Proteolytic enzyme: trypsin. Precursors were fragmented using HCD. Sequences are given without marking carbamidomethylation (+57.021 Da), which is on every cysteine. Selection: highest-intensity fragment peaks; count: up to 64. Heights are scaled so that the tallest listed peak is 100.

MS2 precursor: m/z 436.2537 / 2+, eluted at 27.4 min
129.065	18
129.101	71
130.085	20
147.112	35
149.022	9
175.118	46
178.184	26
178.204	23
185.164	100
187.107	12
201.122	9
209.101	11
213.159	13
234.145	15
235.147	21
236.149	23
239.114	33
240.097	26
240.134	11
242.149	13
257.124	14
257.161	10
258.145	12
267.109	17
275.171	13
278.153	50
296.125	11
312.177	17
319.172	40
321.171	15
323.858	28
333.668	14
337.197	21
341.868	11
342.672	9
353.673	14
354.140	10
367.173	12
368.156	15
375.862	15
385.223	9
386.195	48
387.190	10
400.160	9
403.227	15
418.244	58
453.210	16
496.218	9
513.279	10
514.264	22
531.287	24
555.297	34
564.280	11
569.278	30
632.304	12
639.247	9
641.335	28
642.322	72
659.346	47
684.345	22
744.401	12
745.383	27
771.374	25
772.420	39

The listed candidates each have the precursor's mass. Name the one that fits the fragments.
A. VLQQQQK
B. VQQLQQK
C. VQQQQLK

Answer: A (VLQQQQK).

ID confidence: confident, 99%
Peak identities:
  147.112 y1
  275.171 y2
  403.227 y3
  531.287 y4
  659.346 y5
  772.420 y6
  213.159 b2
  129.101 y1-H2O
  130.085 y1-NH3
  257.161 y2-H2O
  258.145 y2-NH3
  513.279 y4-H2O
  514.264 y4-NH3
  642.322 y5-NH3
  185.164 a2